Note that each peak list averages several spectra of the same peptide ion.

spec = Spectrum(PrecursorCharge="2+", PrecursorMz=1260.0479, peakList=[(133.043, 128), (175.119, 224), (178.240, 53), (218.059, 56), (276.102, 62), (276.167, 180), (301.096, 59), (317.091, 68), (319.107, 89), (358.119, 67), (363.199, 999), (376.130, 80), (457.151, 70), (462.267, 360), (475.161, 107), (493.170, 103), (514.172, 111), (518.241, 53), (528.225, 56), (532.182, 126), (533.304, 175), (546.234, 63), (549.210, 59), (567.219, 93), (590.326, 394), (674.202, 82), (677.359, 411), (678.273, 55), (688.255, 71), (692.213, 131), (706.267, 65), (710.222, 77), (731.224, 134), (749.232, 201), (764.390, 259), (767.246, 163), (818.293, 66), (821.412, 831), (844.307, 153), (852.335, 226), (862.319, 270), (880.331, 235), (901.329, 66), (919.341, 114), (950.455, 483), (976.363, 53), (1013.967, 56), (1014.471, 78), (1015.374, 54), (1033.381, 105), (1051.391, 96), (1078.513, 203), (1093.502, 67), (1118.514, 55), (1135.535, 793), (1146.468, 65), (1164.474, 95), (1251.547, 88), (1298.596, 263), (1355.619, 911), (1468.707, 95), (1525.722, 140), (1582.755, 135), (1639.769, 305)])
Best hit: SSC[+57.0215]GTGC[+57.0215]GIGGGIGYGQEGSSGAVSTR
Conf.: 0.99
Mods: carbamidomethylation on C3 and carbamidomethylation on C7; Elemental formula: C98H159N33O41S2; Monoisotopic mass: 2518.0813 Da; Share of listed intensity explained: 87%
Identified fragments: 175.12 is y1; 276.17 is y2; 363.20 is y3; 462.27 is y4; 533.30 is y5; 590.33 is y6; 677.36 is y7; 764.39 is y8; 821.41 is y9; 950.46 is y10; 1078.51 is y11; 1135.54 is y12; 1298.60 is y13; 1355.62 is y14; 1468.71 is y15; 1525.72 is y16; 1582.76 is y17; 1639.77 is y18; 1013.97 is y22^2; 493.17 is b5; 710.22 is b7; 767.25 is b8; 880.33 is b9; 1051.39 is b12; 1164.47 is b13; 1118.51 is y12-NH3; 317.09 is b3-H2O; 475.16 is b5-H2O; 532.18 is b6-H2O; 692.21 is b7-H2O; 749.23 is b8-H2O; 862.32 is b9-H2O; 919.34 is b10-H2O; 976.36 is b11-H2O; 1033.38 is b12-H2O; 1146.47 is b13-H2O; 852.34 is a9; 1251.55 is precursor-NH3^2; 218.06 is int C[+57.0215]G; 301.10 is int C[+57.0215]GT-H2O; 319.11 is int C[+57.0215]GT; 376.13 is int C[+57.0215]GTG; 133.04 is Imm-C(cam); 1014.47 is y22^2 M+1

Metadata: The sample was prepared from Homo sapiens. Precursor fragmentation: HCD.